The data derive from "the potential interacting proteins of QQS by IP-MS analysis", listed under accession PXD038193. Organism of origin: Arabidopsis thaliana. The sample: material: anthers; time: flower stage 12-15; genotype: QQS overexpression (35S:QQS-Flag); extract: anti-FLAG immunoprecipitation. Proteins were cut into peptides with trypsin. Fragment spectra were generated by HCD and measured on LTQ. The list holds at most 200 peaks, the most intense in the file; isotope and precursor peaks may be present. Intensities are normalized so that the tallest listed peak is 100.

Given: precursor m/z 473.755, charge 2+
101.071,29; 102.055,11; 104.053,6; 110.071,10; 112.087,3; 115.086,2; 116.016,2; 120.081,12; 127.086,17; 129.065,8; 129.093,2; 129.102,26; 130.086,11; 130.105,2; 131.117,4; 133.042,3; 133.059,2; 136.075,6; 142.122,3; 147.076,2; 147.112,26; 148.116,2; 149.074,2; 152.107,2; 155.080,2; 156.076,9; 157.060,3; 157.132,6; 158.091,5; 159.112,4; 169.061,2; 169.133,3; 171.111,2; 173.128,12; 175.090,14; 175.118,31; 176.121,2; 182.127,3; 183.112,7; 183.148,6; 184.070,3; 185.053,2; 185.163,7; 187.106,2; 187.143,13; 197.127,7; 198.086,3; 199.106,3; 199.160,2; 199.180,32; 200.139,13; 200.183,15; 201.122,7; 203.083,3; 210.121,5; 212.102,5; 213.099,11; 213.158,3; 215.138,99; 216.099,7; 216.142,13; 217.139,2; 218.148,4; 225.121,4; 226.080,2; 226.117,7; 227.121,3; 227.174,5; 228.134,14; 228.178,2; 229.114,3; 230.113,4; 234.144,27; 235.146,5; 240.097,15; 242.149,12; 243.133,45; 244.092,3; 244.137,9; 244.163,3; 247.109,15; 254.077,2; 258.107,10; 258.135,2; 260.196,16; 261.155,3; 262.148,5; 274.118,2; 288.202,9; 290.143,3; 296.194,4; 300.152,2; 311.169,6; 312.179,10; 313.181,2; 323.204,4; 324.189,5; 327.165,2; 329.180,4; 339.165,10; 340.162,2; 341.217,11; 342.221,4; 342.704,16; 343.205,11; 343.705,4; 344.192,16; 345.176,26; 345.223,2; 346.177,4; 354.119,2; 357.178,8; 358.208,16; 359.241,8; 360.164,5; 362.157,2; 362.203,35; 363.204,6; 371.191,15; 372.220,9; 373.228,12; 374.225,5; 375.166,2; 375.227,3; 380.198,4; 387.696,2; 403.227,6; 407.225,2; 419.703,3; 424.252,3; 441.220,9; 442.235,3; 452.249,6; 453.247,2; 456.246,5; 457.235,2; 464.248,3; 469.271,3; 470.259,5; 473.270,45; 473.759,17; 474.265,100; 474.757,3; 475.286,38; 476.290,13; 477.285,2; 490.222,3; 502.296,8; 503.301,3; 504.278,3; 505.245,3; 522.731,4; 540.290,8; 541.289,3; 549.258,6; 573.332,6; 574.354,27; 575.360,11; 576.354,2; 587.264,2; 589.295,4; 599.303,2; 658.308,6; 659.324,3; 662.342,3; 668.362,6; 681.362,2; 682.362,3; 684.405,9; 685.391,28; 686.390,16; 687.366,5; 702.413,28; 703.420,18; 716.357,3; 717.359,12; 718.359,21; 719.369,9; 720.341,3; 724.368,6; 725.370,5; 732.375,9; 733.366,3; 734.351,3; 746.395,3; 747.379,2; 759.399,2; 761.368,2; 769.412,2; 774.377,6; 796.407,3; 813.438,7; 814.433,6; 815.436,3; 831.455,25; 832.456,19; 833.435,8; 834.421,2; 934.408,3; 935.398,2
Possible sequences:
1) LTNIM(+15.99)PGGK (prob. 0.98)
Modifications: oxidation on M5
Calculated monoisotopic mass: 945.4954 Da
Explained intensity: 15%
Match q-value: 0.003
Measured neutral mass: 945.495 Da
Fragment matches:
104.053,imm M
129.102,y1-H2O
130.086,y1-NH3
130.105,y1-H2O isotope
147.112,y1
148.116,y1 isotope
187.106,y2-NH3
187.143,a2
197.127,b2-H2O
215.138,b2
216.142,b2 isotope
261.155,y3
311.169,b3-H2O
329.180,b3
358.208,y4
424.252,b4-H2O
505.245,y5
589.295,b5
732.375,y7